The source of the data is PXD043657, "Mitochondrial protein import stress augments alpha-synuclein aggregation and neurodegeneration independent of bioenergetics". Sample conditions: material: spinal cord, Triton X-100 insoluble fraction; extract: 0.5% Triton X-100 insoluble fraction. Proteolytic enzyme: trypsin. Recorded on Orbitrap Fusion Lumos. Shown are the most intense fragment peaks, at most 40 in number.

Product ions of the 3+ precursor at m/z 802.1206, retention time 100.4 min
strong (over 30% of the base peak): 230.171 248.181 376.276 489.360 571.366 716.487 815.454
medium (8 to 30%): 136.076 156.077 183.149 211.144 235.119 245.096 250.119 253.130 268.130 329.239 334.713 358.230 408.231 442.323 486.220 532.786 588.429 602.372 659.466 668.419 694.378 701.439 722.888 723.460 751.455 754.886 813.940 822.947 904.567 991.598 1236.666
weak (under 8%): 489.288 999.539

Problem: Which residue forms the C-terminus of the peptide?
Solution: K (lysine).

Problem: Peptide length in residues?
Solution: 19 residues long.

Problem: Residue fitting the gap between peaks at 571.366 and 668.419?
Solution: That is a gap of 97.053, so it matches proline (P) (residue mass 97.053).

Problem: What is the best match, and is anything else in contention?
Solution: [+229.1629]-VLEPM[+15.9949]PSTAEISTSGAVLK[+229.1629] [confident]

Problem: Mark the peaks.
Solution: 230.171 intact tag, 245.096 PM[+15.9949] internal, 329.239 b1, 376.276 y1, 442.323 b2, 486.220 PSTAE internal, 489.360 y2, 571.366 b3, 588.429 y3, 659.466 y4, 668.419 b4, 716.487 y5, 751.455 b5-CH4SO, 815.454 b5, 904.567 y7, 991.598 y8, 999.539 b7, 1236.666 b10-CH4SO

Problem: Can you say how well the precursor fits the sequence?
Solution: Expected m/z 802.1185; deviation +2.6 ppm.

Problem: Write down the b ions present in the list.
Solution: b1, b2, b3, b4, b5 and b7.

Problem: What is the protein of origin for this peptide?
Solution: Contactin-1 (Cntn1, P12960), residues 278 to 296.

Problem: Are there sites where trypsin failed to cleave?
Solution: The peptide contains none.